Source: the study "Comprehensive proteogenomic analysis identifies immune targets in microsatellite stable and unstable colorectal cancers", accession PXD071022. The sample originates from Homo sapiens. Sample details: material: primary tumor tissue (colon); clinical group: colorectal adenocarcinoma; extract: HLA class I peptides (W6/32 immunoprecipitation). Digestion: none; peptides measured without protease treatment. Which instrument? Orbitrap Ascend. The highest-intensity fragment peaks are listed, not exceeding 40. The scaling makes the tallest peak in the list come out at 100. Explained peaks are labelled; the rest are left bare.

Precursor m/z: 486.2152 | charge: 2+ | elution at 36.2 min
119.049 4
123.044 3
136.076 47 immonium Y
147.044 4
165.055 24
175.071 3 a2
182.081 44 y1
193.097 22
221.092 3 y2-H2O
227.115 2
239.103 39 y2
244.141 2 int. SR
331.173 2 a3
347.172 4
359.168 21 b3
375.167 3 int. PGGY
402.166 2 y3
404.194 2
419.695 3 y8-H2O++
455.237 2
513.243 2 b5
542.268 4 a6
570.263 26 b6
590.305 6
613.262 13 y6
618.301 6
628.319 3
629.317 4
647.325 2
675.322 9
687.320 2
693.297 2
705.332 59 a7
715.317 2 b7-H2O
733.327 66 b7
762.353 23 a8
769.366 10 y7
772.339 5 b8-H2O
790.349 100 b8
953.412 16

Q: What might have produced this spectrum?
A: DSRPGGYGY
Certainty: 99%